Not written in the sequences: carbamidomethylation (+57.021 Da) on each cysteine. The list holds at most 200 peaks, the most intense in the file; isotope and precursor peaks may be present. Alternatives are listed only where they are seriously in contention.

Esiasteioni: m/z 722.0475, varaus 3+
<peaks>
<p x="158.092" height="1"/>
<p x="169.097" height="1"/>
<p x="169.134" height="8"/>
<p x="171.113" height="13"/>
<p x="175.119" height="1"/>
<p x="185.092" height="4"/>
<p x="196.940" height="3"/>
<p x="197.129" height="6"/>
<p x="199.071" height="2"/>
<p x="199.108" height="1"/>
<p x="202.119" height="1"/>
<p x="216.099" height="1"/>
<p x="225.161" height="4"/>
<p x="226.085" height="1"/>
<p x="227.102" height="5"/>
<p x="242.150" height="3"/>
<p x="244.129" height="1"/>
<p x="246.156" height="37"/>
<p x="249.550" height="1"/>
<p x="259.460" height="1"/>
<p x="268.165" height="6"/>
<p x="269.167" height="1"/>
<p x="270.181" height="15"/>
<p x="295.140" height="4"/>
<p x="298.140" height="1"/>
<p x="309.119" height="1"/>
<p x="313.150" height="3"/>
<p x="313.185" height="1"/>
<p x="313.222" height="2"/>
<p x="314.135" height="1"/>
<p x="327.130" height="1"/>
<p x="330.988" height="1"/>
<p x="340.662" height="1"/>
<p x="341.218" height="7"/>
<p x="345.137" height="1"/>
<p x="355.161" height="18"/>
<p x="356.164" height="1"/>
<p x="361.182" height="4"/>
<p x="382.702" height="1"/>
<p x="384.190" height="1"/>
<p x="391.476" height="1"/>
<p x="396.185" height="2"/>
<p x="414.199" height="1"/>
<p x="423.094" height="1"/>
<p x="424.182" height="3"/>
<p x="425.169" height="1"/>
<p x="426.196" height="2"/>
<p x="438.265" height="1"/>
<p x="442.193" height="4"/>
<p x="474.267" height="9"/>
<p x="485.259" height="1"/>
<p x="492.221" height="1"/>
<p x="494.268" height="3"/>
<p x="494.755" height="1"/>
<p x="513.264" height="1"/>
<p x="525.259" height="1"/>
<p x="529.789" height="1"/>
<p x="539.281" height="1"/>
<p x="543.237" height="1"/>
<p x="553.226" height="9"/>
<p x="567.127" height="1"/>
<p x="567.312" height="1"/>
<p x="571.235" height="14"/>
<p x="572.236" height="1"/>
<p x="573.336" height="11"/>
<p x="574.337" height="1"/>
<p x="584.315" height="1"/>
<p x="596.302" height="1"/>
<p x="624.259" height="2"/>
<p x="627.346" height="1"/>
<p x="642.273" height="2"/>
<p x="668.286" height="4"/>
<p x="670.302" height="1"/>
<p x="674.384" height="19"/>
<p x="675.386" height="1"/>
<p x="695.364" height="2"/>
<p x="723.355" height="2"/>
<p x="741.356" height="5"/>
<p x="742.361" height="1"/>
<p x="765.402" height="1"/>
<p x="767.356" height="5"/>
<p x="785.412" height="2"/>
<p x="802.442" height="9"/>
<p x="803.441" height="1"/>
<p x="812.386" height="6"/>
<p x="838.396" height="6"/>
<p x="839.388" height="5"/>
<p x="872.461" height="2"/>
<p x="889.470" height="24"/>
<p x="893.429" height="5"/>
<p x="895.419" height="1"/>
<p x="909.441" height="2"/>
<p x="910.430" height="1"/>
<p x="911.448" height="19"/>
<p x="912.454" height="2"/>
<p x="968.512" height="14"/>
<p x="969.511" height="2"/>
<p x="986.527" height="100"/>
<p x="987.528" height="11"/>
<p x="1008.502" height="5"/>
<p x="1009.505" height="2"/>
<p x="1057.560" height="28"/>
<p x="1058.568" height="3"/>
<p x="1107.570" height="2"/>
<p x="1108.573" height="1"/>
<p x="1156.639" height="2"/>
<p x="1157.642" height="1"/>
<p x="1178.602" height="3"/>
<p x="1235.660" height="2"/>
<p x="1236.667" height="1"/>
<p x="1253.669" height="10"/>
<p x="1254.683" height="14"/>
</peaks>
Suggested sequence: VAVAPEQSEPVAPSQTVLDAR
Posterior probability: 0.99
Calculated mass: 2163.1172 Da
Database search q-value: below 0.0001
Organism: Sordaria macrospora
Residues whose order the peaks leave open: V1-A2, P5-E6, Q7-E9
Annotation: y1 (175.12), y2 (246.16), y3 (361.18), y4 (474.27), y5 (573.34), y6 (674.38), y7 (802.44), y8 (889.47), y9 (986.53), y10 (1057.56), y11 (1156.64), y12^2 (627.35), b2 (171.11), b3 (270.18), b4 (341.22), b6 (567.31), b9 (911.45), b10 (1008.50), b11 (1107.57), b12 (1178.60), y1-NH3 (158.09), y7-NH3 (785.41), y9-H2O (968.51), y9-NH3^2 (485.26), b9-H2O (893.43), a4 (313.22), int(AP) (169.10), int(PV-CO) (169.13), int(PS) (185.09), int(PV) (197.13), int(PE-CO) (199.11), int(QS) (216.10), int(PE) (227.10), int(AVA) (242.15), int(VAP) (268.17), int(PSQ-H2O) (295.14), int(APE) (298.14), int(PSQ) (313.15), int(SEP) (314.14), int(PEQ) (355.16), int(APSQ) (384.19), int(PSQT) (414.20), int(APEQ) (426.20), int(PEQS) (442.19), int(PSQTV) (513.26), int(PEQSE) (571.24), int(PEQSEP) (668.29), int(VAP) 13C (269.17), int(PEQ) 13C (356.16), int(PEQSE) 13C (572.24), y5 13C (574.34), y6 13C (675.39), y7 13C (803.44), b9 13C (912.45), y9-H2O 13C (969.51), y9 13C (987.53), b10 13C (1009.51), y10 13C (1058.57), b11 13C (1108.57), y11 13C (1157.64)

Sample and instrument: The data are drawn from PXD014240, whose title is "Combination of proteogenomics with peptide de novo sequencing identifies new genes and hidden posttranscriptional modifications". The sample material stems from Sordaria macrospora. Sample conditions: strain: R19027 (wild type); genotype: wild type; genome: PRJNA391581; material: mycelium; time: 7 days; medium: BMM liquid medium; method: trypsin digestion, pH 8. The protein sample was treated with trypsin for digestion.